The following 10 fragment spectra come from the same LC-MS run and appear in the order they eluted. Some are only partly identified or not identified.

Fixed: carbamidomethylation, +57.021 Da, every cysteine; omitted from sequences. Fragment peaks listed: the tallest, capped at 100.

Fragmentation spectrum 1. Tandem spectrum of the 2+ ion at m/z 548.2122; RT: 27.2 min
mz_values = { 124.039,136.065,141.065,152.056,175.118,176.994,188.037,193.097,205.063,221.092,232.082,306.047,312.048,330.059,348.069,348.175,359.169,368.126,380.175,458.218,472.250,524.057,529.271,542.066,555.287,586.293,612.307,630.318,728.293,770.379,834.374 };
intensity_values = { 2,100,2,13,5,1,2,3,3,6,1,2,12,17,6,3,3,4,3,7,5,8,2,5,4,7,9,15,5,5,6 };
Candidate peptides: {"YGM[Oxidation]GTS[Phospho]VER": "fairly high"}
Explained peaks:
* 630.318 = y6-H3PO4
* 221.092 = b2
* 834.374 = y8-H3PO4
* 728.293 = y6
* 175.118 = y1
* 472.250 = y4-H3PO4
* 368.126 = b3
* 193.097 = a2

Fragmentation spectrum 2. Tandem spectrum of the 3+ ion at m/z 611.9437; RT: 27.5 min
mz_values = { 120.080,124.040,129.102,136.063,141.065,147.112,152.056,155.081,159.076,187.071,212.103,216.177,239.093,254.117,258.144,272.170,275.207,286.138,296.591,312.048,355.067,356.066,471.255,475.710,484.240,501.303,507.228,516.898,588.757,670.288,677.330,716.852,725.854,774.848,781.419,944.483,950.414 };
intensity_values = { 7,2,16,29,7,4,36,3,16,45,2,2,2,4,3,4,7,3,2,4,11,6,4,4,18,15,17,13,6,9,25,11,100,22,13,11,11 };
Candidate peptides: {"GEVPGGSAHYGGPS[Phospho]PEKK": "fairly high"}
Explained peaks:
* 725.854 = y15-H3PO4^2+
* 187.071 = b2
* 677.330 = y14-H3PO4^2+
* 774.848 = y15^2+
* 507.228 = internal-PGGSAH
* 129.102 = y1-H2O
* 159.076 = a2
* 501.303 = y4
* 781.419 = y8-H3PO4
* 516.898 = y15^3+
* 944.483 = y9-H3PO4
* 275.207 = y2
* 147.112 = y1
* 258.144 = a3
* 286.138 = b3
* 155.081 = internal-PG
* 212.103 = internal-PGG

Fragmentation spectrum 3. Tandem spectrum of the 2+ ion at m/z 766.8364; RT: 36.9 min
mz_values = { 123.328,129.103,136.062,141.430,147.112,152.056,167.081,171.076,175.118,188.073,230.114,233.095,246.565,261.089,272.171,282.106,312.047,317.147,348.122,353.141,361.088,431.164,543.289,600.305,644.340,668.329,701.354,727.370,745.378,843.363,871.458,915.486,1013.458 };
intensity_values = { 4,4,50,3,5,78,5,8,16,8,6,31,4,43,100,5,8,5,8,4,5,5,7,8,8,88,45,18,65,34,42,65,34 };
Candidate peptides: {"MESTAGITTTTS[Phospho]PR": "fairly high", "MESTAGITTT[Phospho]TSPR": "very low"}
Explained peaks (first sequence):
* 272.171 = y2
* 745.378 = y7-H3PO4
* 915.486 = y9-H3PO4
* 261.089 = b2
* 1013.458 = y9
* 843.363 = y7
* 233.095 = a2
* 175.118 = y1
* 644.340 = y6-H3PO4
* 348.122 = b3
* 543.289 = y5-H3PO4
* 230.114 = internal-TAG
* 317.147 = internal-STAG

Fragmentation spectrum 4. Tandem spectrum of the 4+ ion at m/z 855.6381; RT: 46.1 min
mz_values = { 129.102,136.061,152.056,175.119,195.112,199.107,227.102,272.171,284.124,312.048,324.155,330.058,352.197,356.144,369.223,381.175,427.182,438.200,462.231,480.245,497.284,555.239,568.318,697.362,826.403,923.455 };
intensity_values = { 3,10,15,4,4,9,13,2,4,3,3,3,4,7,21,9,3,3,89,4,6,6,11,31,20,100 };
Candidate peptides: {"GTEPS[Phospho]PGGTPQPSRPVS[Phospho]PAGPPEGVPEEAQPPR": "very low", "GTEPSPGGT[Phospho]PQPSRPVS[Phospho]PAGPPEGVPEEAQPPR": "very low", "GTEPS[Phospho]PGGT[Phospho]PQPSRPVSPAGPPEGVPEEAQPPR": "very low", "GT[Phospho]EPSPGGTPQPSRPVS[Phospho]PAGPPEGVPEEAQPPR": "very low"}
Explained peaks (first sequence):
* 923.455 = y8
* 462.231 = y8^2+
* 697.362 = y6
* 369.223 = y3
* 826.403 = y7
* 227.102 = internal-EP
* 568.318 = y5
* 381.175 = internal-GPPE
* 199.107 = internal-TP
* 356.144 = internal-PEE
* 555.239 = internal-PEEAQ
* 497.284 = y4
* 480.245 = internal-PPEGV
* 284.124 = internal-PEG
* 195.112 = internal-PP
* 352.197 = y3-NH3
* 175.119 = y1
* 324.155 = internal-PPE
* 427.182 = internal-PEEA
* 272.171 = y2

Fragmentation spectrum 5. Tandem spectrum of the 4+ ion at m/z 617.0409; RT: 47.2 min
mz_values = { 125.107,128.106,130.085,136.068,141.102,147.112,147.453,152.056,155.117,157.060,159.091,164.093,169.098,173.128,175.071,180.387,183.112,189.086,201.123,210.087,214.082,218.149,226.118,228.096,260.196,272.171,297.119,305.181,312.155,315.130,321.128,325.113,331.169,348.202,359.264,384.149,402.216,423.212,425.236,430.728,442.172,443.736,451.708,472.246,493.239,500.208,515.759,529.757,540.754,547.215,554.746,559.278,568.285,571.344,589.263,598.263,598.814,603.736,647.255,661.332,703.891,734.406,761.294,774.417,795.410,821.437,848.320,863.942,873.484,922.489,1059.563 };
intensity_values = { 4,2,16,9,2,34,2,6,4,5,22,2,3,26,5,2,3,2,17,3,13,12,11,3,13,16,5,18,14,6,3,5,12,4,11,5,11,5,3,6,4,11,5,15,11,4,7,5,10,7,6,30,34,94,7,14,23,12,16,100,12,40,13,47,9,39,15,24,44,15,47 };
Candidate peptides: {"LSSESHHGGS[Phospho]PIHWVLPAGMSAK": "fairly high"}
Explained peaks:
* 661.332 = y7
* 774.417 = y8
* 1059.563 = y10
* 873.484 = y9
* 147.112 = y1
* 173.128 = a2
* 863.942 = y17-H3PO4^2+
* 598.814 = y11^2+
* 159.091 = imm(W)
* 305.181 = y3
* 201.123 = b2
* 130.085 = y1-NH3
* 331.169 = y7^2+
* 218.149 = y2
* 226.118 = internal-PAG
* 493.239 = y5
* 795.410 = y16-H3PO4^2+
* 157.060 = internal-SS-H2O
* 175.071 = internal-SS
* 423.212 = internal-HWV
* 348.202 = internal-PIH
* 183.112 = b2-H2O
* 169.098 = internal-PA
* 141.102 = internal-PA-CO

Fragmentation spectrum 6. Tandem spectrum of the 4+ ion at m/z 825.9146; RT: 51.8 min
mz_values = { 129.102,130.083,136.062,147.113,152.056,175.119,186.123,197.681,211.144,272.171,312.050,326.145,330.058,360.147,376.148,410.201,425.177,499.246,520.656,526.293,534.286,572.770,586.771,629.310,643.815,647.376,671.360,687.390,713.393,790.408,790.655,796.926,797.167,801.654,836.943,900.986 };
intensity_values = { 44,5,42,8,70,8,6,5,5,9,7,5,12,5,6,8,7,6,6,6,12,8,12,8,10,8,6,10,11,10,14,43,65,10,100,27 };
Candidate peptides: {"TGSDHTNPTS[Phospho]PLLVKPSDLLEENKINSSVK": "very low", "T[Phospho]GSDHTNPTSPLLVKPSDLLEENKINSSVK": "very low", "TGS[Phospho]DHTNPTSPLLVKPSDLLEENKINSSVK": "very low", "TGSDHT[Phospho]NPTSPLLVKPSDLLEENKINSSVK": "very low"}
Explained peaks (first sequence):
* 836.943 = y15^2+
* 129.102 = y1-H2O
* 900.986 = y16^2+
* 534.286 = y5
* 687.390 = y12^2+
* 147.113 = y1
* 647.376 = y6

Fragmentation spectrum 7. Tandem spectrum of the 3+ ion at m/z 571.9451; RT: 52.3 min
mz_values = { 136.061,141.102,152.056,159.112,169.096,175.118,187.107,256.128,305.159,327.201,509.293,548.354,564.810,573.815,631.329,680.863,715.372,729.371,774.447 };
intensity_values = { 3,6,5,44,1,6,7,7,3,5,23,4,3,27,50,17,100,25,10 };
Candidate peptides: {"SVS[Phospho]VDESRPELIFR": "high"}
Explained peaks:
* 715.372 = y12-H3PO4^2+
* 631.329 = y10^2+
* 159.112 = a2
* 573.815 = y9^2+
* 509.293 = y8^2+
* 680.863 = y11^2+
* 774.447 = y6
* 187.107 = b2
* 256.128 = b3-H3PO4
* 175.118 = y1
* 548.354 = y4
* 305.159 = y2-NH3
* 564.810 = y9-H2O^2+
* 169.096 = b2-H2O

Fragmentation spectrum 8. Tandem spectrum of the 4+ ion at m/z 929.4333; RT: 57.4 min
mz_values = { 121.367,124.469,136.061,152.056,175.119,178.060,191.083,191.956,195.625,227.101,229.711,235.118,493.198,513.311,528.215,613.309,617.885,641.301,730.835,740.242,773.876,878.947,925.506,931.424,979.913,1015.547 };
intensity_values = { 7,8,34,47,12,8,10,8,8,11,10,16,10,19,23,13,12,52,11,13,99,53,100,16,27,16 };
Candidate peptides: {"FGGEHIPNS[Phospho]PFHVLACDPLPHEEEPSEVPQLR": "low"}
Explained peaks:
* 925.506 = y8
* 773.876 = y13^2+
* 878.947 = y15^2+
* 641.301 = b6
* 979.913 = b17^2+
* 528.215 = b5
* 513.311 = y4
* 235.118 = internal-PH
* 613.309 = a6
* 175.119 = y1
* 227.101 = internal-EP

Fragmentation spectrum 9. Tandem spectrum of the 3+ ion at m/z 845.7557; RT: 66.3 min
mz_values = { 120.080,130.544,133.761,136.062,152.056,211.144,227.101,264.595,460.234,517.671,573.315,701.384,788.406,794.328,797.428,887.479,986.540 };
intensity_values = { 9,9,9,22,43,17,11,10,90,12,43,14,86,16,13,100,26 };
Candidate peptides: {"VSEPLLSATSAS[Phospho]PTQVVSQLPMGR": "low", "VS[Phospho]EPLLSATSASPTQVVSQLPMGR": "very low", "VSEPLLSATS[Phospho]ASPTQVVSQLPMGR": "very low", "VSEPLLSATSASPT[Phospho]QVVSQLPMGR": "very low"}
Explained peaks (first sequence):
* 887.479 = y8
* 460.234 = y4
* 788.406 = y7
* 573.315 = y5
* 986.540 = y9
* 211.144 = internal-PL
* 701.384 = y6
* 797.428 = b8
* 227.101 = internal-EP

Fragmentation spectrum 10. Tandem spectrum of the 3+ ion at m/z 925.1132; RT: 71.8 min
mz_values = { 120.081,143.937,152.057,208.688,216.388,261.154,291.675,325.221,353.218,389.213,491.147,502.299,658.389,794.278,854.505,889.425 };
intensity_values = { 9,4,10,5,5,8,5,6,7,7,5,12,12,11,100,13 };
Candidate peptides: {"NSSSGVS[Phospho]PLYSPVSFCGIPVGVLQNK": "very low", "NSSSGVSPLYS[Phospho]PVSFCGIPVGVLQNK": "very low", "NSSSGVSPLYSPVS[Phospho]FCGIPVGVLQNK": "very low"}
Explained peaks (first sequence):
* 854.505 = y8
* 658.389 = y6
* 502.299 = y4
* 120.081 = imm(F)
* 261.154 = y2
* 389.213 = y3
* 353.218 = internal-PVGV

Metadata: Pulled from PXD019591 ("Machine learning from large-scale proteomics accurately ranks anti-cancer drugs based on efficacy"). Sampled organism(s): Homo sapiens. Experimental condition: material: cancer cell line. Digestion protease: trypsin. Instrument of acquisition: Q Exactive Plus.